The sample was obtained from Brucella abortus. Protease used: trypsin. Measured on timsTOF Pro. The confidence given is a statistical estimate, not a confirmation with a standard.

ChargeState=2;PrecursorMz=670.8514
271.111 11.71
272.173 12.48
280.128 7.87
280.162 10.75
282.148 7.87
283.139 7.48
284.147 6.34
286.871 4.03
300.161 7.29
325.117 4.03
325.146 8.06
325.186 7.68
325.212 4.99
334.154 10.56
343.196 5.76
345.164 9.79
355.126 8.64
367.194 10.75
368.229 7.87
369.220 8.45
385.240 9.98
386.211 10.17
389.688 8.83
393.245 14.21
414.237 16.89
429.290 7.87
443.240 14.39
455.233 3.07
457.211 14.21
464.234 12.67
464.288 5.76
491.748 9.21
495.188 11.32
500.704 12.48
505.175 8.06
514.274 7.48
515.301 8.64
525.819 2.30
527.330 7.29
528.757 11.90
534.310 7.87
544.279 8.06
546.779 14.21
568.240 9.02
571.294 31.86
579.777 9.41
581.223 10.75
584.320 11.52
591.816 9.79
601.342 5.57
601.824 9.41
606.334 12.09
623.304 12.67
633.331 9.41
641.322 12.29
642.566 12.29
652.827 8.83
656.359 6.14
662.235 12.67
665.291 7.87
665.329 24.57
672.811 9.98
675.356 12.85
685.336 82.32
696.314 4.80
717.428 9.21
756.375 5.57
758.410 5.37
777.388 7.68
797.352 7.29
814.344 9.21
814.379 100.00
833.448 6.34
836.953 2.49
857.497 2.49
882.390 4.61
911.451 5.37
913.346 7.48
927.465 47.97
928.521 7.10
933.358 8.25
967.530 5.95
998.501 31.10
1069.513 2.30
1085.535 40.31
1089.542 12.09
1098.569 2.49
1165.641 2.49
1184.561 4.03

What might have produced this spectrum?
AAISALENGAGNPR (prob. 99%)

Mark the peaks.
272.173	y2
325.186	b4-H2O
343.196	b4
386.211	y3
414.237	b5
443.240	y4
455.233	y9-H2O(2+)
464.234	y9(2+)
514.274	y5
571.294	y6
656.359	b7
685.336	y7
797.352	y8-NH3
814.379	y8
927.465	y9
998.501	y10
1069.513	b12
1085.535	y11

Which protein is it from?
Transcriptional regulator, Cro/CI family (BruAb1_1831, Q57B38), residues 34 to 47.